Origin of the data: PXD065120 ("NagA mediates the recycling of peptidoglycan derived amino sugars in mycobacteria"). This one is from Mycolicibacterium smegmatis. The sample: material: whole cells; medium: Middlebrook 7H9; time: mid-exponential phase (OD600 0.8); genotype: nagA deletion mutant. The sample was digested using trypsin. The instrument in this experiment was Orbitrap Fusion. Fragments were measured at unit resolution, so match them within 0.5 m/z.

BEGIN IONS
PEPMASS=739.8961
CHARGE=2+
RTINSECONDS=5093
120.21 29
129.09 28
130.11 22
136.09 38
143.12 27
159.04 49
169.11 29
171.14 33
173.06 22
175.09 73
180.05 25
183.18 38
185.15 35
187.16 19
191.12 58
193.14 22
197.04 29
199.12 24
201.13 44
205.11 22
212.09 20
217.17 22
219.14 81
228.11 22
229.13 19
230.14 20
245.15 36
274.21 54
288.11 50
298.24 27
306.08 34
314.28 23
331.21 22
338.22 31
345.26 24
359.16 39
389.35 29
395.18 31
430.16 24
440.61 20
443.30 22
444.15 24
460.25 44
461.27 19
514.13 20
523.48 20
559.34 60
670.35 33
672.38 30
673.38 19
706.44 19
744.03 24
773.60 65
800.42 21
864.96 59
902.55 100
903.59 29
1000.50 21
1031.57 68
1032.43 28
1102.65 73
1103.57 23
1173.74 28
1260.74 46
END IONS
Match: FASAAEETLVALTR (confident, 99%)
Modifications: none | Formula: C65H107N17O22 | Monoisotopic mass: 1477.7777 Da | Precursor error: -0.0 ppm | Explained intensity: 49% | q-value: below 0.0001 | Taxon: Mycolicibacterium smegmatis | Precursor neutral mass: 1477.778 Da
Ion assignments: y1 (175.09), y3 (389.35), y4 (460.25), y5 (559.34), y6 (672.38), y7 (773.60), y8 (902.55), y9 (1031.57), y10 (1102.65), y11 (1173.74), y12 (1260.74), b2 (219.14), b3 (306.08), b7 (706.44), y4-NH3 (443.30), b2-H2O (201.13), b3-H2O (288.11), b4-H2O (359.16), b5-H2O (430.16), a2 (191.12), y8 isotope (903.59), y9 isotope (1032.43), y10 isotope (1103.57)